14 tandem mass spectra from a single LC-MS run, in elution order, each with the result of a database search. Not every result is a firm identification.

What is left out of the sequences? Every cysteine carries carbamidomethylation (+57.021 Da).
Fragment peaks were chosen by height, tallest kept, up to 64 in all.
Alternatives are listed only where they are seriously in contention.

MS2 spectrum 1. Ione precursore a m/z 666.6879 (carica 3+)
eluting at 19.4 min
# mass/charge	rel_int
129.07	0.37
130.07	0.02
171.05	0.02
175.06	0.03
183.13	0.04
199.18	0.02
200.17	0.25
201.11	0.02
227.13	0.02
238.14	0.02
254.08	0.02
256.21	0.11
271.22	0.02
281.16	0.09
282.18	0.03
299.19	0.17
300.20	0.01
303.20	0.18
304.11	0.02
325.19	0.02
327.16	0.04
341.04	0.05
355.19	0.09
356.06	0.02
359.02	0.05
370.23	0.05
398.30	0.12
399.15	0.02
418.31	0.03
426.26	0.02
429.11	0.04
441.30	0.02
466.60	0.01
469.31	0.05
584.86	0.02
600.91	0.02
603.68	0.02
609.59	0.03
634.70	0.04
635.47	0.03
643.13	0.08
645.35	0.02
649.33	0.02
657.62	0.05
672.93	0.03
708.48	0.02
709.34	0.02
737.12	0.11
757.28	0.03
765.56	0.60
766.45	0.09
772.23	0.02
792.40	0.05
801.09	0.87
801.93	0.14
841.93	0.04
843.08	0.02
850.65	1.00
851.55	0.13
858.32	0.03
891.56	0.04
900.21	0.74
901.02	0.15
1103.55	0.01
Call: AKVVAGGANNQLATREDGAR
Confidence in the match: firm, 99%
Elemental formula: C81H140N30O29; Theoretical neutral mass: 1997.0402 Da; Precursor error: +0.8 ppm; Bonds covered: 11 of 19; Order not fixed by the main ion series: N9-E16, G18-A19
Marked peaks:
y(1): 175.06
b(2)-NH3: 183.13
b(2): 200.17
a(3): 271.22
b(3)-H2O: 281.16
b(3): 299.19
y(3): 303.20
b(4): 398.30
b(4) M+1: 399.15
y(4): 418.31
b(5): 469.31
y(19)+++: 643.13
y(12)++: 672.93
y(13)++: 708.48
y(14)++: 737.12
y(15)++: 765.56
y(16)++: 801.09
y(17)++: 850.65
y(18)++: 900.21

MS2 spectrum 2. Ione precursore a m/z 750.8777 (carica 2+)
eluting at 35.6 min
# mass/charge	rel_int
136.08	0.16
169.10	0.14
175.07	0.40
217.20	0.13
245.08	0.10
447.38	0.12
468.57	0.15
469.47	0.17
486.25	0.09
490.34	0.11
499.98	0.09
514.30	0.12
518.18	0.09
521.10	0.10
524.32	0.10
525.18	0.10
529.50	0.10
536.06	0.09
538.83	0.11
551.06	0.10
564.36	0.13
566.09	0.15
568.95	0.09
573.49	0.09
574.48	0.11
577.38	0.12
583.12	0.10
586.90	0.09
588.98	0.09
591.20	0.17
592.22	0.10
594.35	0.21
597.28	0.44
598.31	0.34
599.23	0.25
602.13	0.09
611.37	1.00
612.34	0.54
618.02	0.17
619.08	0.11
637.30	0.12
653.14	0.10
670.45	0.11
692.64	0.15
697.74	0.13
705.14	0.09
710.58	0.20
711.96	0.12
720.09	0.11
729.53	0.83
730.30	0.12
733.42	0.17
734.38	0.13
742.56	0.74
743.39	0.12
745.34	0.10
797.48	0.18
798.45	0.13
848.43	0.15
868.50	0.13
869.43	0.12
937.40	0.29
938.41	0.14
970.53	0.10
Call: LMEGTTASVPPQGGR
Confidence in the match: firm, 99%
Elemental formula: C62H105N19O22S; Theoretical neutral mass: 1499.7402 Da; Precursor error: +0.4 ppm; Bonds covered: 7 of 14; Order not fixed by the main ion series: L1-M2, S8-V9, P10-G14
Marked peaks:
y(1): 175.07
a(2): 217.20
b(2): 245.08
y(5) or b(5)-H2O: 514.30
y(11)++: 536.06
y(12)++: 564.36
y(6)-NH3: 594.35
y(6): 611.37
y(6) M+1: 612.34
y(8): 797.48
y(9): 868.50

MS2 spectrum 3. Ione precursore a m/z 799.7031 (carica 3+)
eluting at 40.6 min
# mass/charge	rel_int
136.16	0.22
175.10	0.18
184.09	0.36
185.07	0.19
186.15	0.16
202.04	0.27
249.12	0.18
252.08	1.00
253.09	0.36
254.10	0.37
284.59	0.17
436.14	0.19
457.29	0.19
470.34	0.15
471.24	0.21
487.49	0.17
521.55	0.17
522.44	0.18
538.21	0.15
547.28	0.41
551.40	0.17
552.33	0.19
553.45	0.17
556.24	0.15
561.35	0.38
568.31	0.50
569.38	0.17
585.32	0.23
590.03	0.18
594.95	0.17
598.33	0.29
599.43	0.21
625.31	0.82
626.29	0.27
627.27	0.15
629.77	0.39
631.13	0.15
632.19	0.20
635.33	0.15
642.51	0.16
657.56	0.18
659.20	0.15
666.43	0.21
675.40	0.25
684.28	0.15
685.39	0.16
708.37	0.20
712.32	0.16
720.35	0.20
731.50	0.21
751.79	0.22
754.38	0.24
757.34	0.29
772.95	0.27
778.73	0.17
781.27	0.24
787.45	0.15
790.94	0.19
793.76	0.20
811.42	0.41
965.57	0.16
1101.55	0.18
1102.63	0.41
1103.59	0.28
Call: IYQRPFGGM[Oxidation]MQNM[Oxidation]GEGPPAQR
Confidence in the match: fair, 65%
Competing matches: IYQRPFGGMM[Oxidation]QNM[Oxidation]GEGPPAQR [speculative, 30%]; IYQRPFGGM[Oxidation]M[Oxidation]QNMGEGPPAQR [speculative, 5%]
Marked peaks under the best match:
imm. Y: 136.16
y(1): 175.10
a(2): 249.12
y(4): 471.24
b(4): 561.35
y(5): 568.31
y(5) M+1: 569.38
y(6): 625.31
y(6) M+1: 626.29
y(12)++: 666.43
b(12)++: 720.35
y(7): 754.38
b(6)-H2O: 787.45
y(8): 811.42

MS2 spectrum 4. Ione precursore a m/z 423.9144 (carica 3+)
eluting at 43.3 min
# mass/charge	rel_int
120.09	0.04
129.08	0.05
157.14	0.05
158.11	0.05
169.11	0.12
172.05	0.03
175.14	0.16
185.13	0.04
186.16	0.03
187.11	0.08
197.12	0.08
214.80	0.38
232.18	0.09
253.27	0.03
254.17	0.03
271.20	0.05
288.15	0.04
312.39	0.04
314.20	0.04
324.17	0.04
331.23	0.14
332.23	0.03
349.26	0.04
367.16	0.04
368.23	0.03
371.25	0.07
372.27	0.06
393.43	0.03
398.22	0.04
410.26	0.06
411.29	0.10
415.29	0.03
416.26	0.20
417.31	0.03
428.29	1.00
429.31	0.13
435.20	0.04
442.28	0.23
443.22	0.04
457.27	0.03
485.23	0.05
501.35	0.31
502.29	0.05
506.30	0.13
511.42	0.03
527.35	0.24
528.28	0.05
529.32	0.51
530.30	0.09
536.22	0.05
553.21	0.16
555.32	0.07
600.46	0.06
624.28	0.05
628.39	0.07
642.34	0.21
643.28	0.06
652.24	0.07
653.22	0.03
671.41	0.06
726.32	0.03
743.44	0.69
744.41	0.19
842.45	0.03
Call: RTGTIVDVPVGR
Confidence in the match: firm, 99%
Elemental formula: C54H96N18O17; Theoretical neutral mass: 1268.7201 Da; Precursor error: +1.0 ppm; Bonds covered: 8 of 11; Order not fixed by the main ion series: R1-T4
Marked peaks:
y(1): 175.14
y(4)++: 214.80
y(2): 232.18
y(3): 331.23
y(7)++: 371.25
b(4)-H2O: 398.22
y(4)-H2O: 410.26
y(4)-NH3: 411.29
b(4): 416.26
b(4) M+1: 417.31
y(4): 428.29
y(4) M+1: 429.31
a(5): 501.35
y(5): 527.35
y(5) M+1: 528.28
b(5): 529.32
b(5) M+1: 530.30
b(6): 628.39
y(6): 642.34
y(6) M+1: 643.28
b(7): 743.44
b(7) M+1: 744.41
b(8): 842.45

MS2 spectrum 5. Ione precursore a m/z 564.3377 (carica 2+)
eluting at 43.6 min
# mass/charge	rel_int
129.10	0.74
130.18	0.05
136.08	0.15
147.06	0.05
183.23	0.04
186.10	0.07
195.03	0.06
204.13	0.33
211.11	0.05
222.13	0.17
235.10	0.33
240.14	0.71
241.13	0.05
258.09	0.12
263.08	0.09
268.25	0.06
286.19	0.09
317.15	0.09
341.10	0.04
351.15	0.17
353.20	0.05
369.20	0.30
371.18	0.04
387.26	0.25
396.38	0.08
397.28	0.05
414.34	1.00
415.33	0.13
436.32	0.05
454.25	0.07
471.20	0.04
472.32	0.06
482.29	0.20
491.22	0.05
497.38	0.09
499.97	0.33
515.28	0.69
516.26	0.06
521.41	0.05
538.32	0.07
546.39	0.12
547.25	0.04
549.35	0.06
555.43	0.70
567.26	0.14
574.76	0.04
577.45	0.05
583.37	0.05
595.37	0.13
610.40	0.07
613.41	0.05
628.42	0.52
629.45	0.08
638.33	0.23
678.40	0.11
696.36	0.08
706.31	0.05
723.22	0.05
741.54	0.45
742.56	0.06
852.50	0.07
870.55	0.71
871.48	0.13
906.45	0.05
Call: EKELLTPLGK
Confidence in the match: firm, 99%
Elemental formula: C51H90N12O16; Theoretical neutral mass: 1126.6598 Da; Precursor error: +0.9 ppm; Bonds covered: 9 of 9; Order not fixed by the main ion series: none
Marked peaks:
y(1)-H2O: 129.10
y(1): 147.06
y(2)-H2O: 186.10
y(2): 204.13
b(2)-H2O: 240.14
b(2): 258.09
y(3): 317.15
b(3)-H2O: 369.20
b(3): 387.26
y(4)-H2O: 396.38
y(4): 414.34
y(4) M+1: 415.33
a(4): 472.32
b(4)-H2O: 482.29
y(5)-H2O: 497.38
y(9)++: 499.97
y(5): 515.28
y(5) M+1: 516.26
precursor-H2O++: 555.43
b(5)-H2O: 595.37
y(6)-H2O: 610.40
b(5): 613.41
y(6): 628.42
y(6) M+1: 629.45
b(6)-H2O: 696.36
y(7): 741.54
y(7) M+1: 742.56
y(8)-H2O: 852.50
y(8): 870.55
y(8) M+1: 871.48
b(8)-H2O: 906.45

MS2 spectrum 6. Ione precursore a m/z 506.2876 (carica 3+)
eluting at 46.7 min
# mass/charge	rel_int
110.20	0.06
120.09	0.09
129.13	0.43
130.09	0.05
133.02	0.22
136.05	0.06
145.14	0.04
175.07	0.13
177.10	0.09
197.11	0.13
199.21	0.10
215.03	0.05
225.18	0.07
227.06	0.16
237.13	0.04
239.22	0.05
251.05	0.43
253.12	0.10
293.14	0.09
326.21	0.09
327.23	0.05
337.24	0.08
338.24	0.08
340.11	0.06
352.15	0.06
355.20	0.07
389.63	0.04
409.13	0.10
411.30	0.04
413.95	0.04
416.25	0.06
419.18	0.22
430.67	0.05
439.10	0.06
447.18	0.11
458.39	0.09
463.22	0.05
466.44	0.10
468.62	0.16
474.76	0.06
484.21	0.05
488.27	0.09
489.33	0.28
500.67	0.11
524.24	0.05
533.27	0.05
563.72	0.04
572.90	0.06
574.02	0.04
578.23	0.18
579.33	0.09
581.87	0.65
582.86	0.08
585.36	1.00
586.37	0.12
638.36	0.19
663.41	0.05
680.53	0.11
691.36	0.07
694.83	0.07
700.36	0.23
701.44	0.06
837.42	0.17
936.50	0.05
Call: KLLPEVHDPALER
Confidence in the match: firm, 99%
Elemental formula: C68H113N19O20; Theoretical neutral mass: 1515.8409 Da; Precursor error: +0.0 ppm; Bonds covered: 10 of 12; Order not fixed by the main ion series: A10-E12
Marked peaks:
imm. H: 110.20
y(1): 175.07
b(2)-NH3: 225.18
y(5)++: 293.14
b(3)-H2O: 337.24
b(3): 355.20
b(7)++: 409.13
y(7)++: 419.18
y(8)++: 468.62
y(4): 488.27
precursor-H2O+++: 500.67
y(9)++: 533.27
y(10)++: 581.87
y(5): 585.36
y(5) M+1: 586.37
y(11)++: 638.36
b(6): 680.53
y(12)++: 694.83
y(6): 700.36
y(6) M+1: 701.44
y(7): 837.42
y(8): 936.50

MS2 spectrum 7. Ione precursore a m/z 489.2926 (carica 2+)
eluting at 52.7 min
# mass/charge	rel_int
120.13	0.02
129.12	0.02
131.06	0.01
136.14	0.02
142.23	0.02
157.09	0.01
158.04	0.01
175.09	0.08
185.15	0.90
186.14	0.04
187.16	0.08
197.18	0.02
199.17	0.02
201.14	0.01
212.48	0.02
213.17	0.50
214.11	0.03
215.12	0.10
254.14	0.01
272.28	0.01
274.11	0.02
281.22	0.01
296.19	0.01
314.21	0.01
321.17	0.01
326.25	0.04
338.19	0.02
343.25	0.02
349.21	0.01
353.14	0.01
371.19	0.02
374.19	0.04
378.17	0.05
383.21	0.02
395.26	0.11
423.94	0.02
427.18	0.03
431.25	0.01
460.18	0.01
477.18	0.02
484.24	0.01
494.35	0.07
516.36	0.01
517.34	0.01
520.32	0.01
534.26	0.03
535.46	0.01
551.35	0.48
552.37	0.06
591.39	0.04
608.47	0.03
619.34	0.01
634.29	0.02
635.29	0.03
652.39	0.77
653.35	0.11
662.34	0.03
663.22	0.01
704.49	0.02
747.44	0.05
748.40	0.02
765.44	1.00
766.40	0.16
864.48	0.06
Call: LVITGVGYR
Confidence in the match: firm, 99%
Elemental formula: C45H76N12O12; Theoretical neutral mass: 976.5706 Da; Precursor error: +0.1 ppm; Bonds covered: 7 of 8; Order not fixed by the main ion series: G7-Y8
Marked peaks:
imm. Y: 136.14
y(1): 175.09
a(2): 185.15
b(2): 213.17
b(3): 326.25
y(7)-H2O++: 374.19
y(3)-NH3: 378.17
y(3): 395.26
b(4): 427.18
y(4): 494.35
y(5)-NH3: 534.26
y(5)-NH3 M+1: 535.46
y(5): 551.35
y(5) M+1: 552.37
y(6)-H2O: 634.29
y(6)-NH3: 635.29
y(6): 652.39
y(6) M+1: 653.35
y(7)-H2O: 747.44
y(7): 765.44
y(7) M+1: 766.40
y(8): 864.48

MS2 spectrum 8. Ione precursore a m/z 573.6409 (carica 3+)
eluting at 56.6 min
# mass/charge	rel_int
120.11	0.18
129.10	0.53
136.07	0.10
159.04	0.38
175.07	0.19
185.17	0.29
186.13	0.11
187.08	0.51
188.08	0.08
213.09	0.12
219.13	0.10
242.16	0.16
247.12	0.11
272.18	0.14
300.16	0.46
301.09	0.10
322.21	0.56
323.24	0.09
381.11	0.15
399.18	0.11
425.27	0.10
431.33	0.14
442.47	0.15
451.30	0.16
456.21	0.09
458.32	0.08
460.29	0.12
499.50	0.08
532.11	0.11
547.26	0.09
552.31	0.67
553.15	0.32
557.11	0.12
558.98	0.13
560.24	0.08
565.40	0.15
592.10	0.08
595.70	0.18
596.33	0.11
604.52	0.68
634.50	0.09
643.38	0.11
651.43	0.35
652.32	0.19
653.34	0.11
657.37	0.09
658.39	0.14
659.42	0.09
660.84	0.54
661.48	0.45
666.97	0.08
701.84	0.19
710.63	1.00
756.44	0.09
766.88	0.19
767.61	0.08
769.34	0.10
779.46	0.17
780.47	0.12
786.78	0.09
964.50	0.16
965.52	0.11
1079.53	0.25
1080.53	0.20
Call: DAIVLKDGQQVTEFR
Confidence in the match: firm, 99%
Elemental formula: C75H123N21O25; Theoretical neutral mass: 1717.8999 Da; Precursor error: +0.6 ppm; Bonds covered: 12 of 14; Order not fixed by the main ion series: D1-A2, G8-Q9
Marked peaks:
imm. F: 120.11
a(2): 159.04
y(1): 175.07
b(2): 187.08
a(3): 272.18
b(3): 300.16
y(2): 322.21
b(4): 399.18
y(3): 451.30
y(4): 552.31
y(4) M+1: 553.15
y(10)++: 604.52
y(5): 651.43
y(5) M+1: 652.32
y(11)++: 660.84
y(12)++: 710.63
y(13)++: 766.88
y(6): 779.46
y(8): 964.50
y(8) M+1: 965.52
y(9): 1079.53
y(9) M+1: 1080.53

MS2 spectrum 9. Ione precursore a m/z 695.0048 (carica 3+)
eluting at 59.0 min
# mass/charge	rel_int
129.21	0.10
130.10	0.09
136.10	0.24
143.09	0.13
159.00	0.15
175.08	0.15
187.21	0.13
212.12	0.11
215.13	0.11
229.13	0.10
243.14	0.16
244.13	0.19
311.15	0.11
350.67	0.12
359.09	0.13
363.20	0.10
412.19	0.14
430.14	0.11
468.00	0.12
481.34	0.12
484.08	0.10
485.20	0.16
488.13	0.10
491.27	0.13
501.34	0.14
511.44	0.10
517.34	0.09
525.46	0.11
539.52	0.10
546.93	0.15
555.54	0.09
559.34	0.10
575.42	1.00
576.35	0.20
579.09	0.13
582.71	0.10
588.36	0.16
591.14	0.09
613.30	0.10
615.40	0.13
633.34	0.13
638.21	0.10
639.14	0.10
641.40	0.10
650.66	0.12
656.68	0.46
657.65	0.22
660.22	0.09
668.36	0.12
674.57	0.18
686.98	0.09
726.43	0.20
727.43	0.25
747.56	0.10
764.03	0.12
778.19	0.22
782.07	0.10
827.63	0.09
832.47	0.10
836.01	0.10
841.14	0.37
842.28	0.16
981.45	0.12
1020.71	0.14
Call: ADGDAVEIYPADSEYKALR
Confidence in the match: firm, 99%
Elemental formula: C91H139N23O33; Theoretical neutral mass: 2081.9906 Da; Precursor error: +1.0 ppm; Bonds covered: 8 of 18; Order not fixed by the main ion series: A1-D2, D4-A5, E7-I8, P10-A11, D12-L18
Marked peaks:
imm. Y: 136.10
a(2): 159.00
y(1): 175.08
b(2): 187.21
b(3): 244.13
b(4) or y(3): 359.09
b(5)-H2O: 412.19
b(5): 430.14
b(9)++: 468.00
y(10)++: 575.42
y(5)-NH3 or y(17)+++: 633.34
y(11)++: 656.68
y(13)++: 778.19
y(14)++: 827.63
y(8): 981.45

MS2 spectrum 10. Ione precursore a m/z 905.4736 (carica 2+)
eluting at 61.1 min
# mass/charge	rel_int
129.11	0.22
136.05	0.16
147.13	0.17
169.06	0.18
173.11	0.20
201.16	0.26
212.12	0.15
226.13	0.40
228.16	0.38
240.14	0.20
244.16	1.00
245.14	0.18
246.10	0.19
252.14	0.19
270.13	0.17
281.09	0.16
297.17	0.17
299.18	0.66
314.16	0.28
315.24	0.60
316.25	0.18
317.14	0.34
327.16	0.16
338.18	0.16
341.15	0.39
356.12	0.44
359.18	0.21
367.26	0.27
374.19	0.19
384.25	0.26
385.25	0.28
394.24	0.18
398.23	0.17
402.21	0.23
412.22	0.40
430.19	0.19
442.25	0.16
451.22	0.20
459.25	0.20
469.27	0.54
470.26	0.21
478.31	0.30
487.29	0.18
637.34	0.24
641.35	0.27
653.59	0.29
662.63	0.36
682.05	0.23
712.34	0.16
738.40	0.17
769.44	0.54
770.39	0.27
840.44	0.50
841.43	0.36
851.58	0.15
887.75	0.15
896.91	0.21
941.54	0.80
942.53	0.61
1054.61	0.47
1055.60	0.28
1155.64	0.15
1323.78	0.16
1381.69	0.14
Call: LSGTAGPATLTAGAYYAPK
Confidence in the match: firm, 99%
Elemental formula: C82H128N20O26; Theoretical neutral mass: 1808.9309 Da; Precursor error: +1.0 ppm; Bonds covered: 15 of 18; Order not fixed by the main ion series: L1-S2, G3-T4, P7-A8
Marked peaks:
y(1)-H2O: 129.11
imm. Y: 136.05
y(1): 147.13
a(2): 173.11
b(2): 201.16
y(2)-H2O: 226.13
b(3)-H2O: 240.14
y(2): 244.16
y(3)-H2O: 297.17
y(3): 315.24
b(4)-H2O: 341.15
b(4): 359.18
a(5): 402.21
b(5)-H2O: 412.22
b(5): 430.19
a(6): 459.25
b(6)-H2O: 469.27
b(6)-H2O M+1: 470.26
y(4): 478.31
b(6): 487.29
b(8)-H2O: 637.34
y(5): 641.35
y(13)++: 662.63
y(14)-H2O++: 682.05
y(6): 712.34
b(9)-H2O: 738.40
y(7): 769.44
y(7) M+1: 770.39
y(8): 840.44
b(10)-H2O: 851.58
y(9): 941.54
y(9) M+1: 942.53
y(10): 1054.61
y(10) M+1: 1055.60
y(11): 1155.64
y(13): 1323.78

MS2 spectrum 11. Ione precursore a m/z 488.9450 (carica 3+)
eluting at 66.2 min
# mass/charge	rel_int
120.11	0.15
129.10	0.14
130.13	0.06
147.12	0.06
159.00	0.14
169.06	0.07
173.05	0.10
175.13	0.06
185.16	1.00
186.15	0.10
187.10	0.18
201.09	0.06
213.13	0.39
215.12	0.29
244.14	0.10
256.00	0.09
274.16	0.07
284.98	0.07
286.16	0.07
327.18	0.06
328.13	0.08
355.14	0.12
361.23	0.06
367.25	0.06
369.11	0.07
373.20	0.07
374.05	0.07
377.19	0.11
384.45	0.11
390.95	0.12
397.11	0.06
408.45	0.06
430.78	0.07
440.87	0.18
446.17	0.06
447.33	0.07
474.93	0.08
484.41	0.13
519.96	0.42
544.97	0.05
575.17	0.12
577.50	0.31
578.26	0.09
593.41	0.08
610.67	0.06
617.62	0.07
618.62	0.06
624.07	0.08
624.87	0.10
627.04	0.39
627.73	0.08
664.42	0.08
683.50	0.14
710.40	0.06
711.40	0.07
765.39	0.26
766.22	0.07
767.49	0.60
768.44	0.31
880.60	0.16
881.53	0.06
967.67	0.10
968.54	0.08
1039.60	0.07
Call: VLVDASIGYRFPK
Confidence in the match: firm, 99%
Elemental formula: C69H109N17O18; Theoretical neutral mass: 1463.8136 Da; Precursor error: -0.3 ppm; Bonds covered: 11 of 12; Order not fixed by the main ion series: R10-F11
Marked peaks:
imm. F: 120.11
y(1)-H2O: 129.10
y(1): 147.12
a(2): 185.16
b(2): 213.13
y(2): 244.14
y(4)++: 274.16
y(3)-H2O: 373.20
y(6)++: 384.45
y(7)++: 440.87
y(8)++: 484.41
y(9)++: 519.96
y(10)++: 577.50
y(11)++: 627.04
y(12)++: 683.50
y(5): 710.40
y(6): 767.49
y(6) M+1: 768.44
y(7): 880.60
y(7) M+1: 881.53
y(8): 967.67

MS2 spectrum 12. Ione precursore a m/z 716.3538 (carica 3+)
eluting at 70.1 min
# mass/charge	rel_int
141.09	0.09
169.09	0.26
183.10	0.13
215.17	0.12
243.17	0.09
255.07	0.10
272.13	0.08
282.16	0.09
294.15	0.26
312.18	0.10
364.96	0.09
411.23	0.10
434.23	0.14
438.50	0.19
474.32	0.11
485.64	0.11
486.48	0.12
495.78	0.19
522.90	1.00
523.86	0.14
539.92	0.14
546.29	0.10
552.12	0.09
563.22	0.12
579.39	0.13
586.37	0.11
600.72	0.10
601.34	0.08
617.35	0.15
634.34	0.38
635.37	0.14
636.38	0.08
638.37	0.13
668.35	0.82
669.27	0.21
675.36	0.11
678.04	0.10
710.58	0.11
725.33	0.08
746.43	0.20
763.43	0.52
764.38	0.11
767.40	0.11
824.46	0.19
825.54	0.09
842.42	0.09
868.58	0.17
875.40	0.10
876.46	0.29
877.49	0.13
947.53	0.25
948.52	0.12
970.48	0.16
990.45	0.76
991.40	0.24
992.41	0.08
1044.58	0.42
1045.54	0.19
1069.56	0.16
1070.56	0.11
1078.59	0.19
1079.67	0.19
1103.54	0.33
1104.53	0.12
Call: DRPFTEEDLPAIEAEMRK
Confidence in the match: firm, 99%
Elemental formula: C92H147N25O32S; Theoretical neutral mass: 2146.0365 Da; Precursor error: +1.4 ppm; Bonds covered: 11 of 17; Order not fixed by the main ion series: D1-R2, P3-T5, M16-K18
Marked peaks:
b(2): 272.13
y(4)++: 282.16
y(3): 434.23
y(8)++: 474.32
b(8)++: 495.78
y(9)++: 522.90
y(4)-NH3: 546.29
y(4): 563.22
y(10)++: 579.39
b(10)++: 600.72
b(5): 617.35
y(5): 634.34
y(5) M+1: 635.37
precursor-H2O+++: 710.58
b(6) or y(6)-NH3: 746.43
y(6): 763.43
y(6) M+1: 764.38
b(7): 875.40
y(7): 876.46
y(7) M+1: 877.49
y(8): 947.53
y(8) M+1: 948.52
b(8): 990.45
b(8) M+1: 991.40
y(9): 1044.58
y(9) M+1: 1045.54
b(9): 1103.54
b(9) M+1: 1104.53

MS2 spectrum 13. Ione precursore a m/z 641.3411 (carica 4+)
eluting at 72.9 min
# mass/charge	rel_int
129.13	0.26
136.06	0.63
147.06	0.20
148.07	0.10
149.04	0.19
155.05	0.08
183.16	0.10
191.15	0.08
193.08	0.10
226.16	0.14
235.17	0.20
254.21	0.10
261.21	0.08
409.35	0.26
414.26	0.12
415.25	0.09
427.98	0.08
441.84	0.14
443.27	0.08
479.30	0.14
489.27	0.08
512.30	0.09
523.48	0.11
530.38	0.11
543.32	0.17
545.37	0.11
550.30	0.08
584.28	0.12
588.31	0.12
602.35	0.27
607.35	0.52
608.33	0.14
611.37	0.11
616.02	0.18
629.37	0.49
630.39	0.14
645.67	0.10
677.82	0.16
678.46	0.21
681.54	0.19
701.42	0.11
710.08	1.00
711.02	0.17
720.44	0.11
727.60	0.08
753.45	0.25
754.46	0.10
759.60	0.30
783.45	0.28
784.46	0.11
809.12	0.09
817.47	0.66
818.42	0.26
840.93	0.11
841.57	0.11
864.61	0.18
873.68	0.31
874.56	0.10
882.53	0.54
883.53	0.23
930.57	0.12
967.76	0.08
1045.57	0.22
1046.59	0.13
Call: KGGTVSVPGVYVGMGDKLPIGAAM[Oxidation]NK
Confidence in the match: firm, 99%
Elemental formula: C112H188N30O34S2; Theoretical neutral mass: 2561.3346 Da; Precursor error: +0.3 ppm; Bonds covered: 17 of 25; Order not fixed by the main ion series: K1-V5, P8-G9, G15-K17, A23-M24
Marked peaks:
y(1)-H2O: 129.13
imm. Y: 136.06
y(1): 147.06
b(3)-NH3: 226.16
y(2): 261.21
y(8)++: 409.35
b(10)++: 441.84
b(5): 443.27
y(4): 479.30
b(6)-H2O: 512.30
b(11)++: 523.48
b(6): 530.38
y(5): 550.30
y(6): 607.35
y(6) M+1: 608.33
b(7)-H2O: 611.37
y(12)++: 616.02
b(7): 629.37
b(7) M+1: 630.39
y(19)+++: 645.67
y(13)++: 681.54
y(14)++: 710.08
y(7): 720.44
y(15)++: 759.60
b(9): 783.45
b(9) M+1: 784.46
y(8): 817.47
y(8) M+1: 818.42
y(16)++: 840.93
b(18)++: 873.68
b(10): 882.53
b(10) M+1: 883.53
y(9): 930.57
y(19)++: 967.76
b(11): 1045.57
b(11) M+1: 1046.59

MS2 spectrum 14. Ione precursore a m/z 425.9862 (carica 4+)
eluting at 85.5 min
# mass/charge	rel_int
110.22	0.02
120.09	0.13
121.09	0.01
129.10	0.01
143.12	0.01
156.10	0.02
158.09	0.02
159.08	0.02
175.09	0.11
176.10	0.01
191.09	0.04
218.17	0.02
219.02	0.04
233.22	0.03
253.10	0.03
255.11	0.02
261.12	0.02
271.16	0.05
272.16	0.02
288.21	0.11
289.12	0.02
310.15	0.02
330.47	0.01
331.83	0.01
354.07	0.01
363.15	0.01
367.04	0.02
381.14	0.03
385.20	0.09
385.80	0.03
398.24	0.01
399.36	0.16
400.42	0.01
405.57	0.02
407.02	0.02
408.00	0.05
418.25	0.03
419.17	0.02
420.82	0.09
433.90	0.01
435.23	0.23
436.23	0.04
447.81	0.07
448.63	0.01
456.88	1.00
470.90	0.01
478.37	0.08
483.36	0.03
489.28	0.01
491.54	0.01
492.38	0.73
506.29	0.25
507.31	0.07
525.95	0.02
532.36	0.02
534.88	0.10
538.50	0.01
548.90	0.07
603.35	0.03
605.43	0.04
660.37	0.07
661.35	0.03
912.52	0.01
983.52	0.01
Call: DRFLAGHDAIVAFLR
Confidence in the match: firm, 99%
Elemental formula: C78H121N23O20; Theoretical neutral mass: 1699.9158 Da; Precursor error: -0.1 ppm; Bonds covered: 11 of 14; Order not fixed by the main ion series: D1-L4
Marked peaks:
imm. F: 120.09
y(1)-NH3: 158.09
y(1): 175.09
y(2)-NH3: 271.16
y(2): 288.21
b(7)++: 399.36
y(3)-NH3: 418.25
y(3): 435.23
y(3) M+1: 436.23
b(8)-H2O++: 447.81
b(8)++: 456.88
b(9)-H2O++: 483.36
b(9)++: 492.38
y(4): 506.29
y(4) M+1: 507.31
b(4): 532.36
b(10)++: 548.90
b(5): 603.35
y(5): 605.43
b(6): 660.37
b(6) M+1: 661.35
b(9): 983.52

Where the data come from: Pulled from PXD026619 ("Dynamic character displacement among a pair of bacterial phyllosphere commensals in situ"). Species in the dataset: Rhizobium sp. Leaf68 and Sphingomonas sp. Leaf257. The peptides come from proteins digested with trypsin. Spectra were recorded on Orbitrap Fusion using HCD fragmentation. Fragment m/z values are accurate only to about 0.5.